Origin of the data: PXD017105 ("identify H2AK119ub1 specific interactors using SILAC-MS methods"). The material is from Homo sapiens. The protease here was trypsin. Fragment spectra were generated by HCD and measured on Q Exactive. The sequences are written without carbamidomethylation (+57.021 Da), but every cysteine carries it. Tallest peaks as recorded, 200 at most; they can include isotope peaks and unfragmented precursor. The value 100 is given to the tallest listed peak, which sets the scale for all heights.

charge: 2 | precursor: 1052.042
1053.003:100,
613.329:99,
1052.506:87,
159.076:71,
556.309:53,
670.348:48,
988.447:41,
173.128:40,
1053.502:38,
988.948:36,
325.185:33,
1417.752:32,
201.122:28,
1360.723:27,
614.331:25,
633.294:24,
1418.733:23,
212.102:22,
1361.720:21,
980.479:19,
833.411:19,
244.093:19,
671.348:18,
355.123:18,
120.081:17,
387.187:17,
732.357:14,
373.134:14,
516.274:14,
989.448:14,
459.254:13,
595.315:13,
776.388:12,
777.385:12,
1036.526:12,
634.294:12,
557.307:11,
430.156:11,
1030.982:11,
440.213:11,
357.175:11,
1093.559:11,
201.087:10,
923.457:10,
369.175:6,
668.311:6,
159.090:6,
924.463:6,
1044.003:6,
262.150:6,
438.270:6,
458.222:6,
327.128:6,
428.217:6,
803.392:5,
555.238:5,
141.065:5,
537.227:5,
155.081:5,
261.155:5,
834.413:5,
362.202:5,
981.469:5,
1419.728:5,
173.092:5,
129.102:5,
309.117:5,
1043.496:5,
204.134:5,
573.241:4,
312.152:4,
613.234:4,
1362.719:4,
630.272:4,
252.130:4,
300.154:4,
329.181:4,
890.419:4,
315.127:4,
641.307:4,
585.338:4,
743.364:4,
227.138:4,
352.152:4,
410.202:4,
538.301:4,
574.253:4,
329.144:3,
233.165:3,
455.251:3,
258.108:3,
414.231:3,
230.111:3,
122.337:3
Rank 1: none found
Neutral mass: 2102.069 Da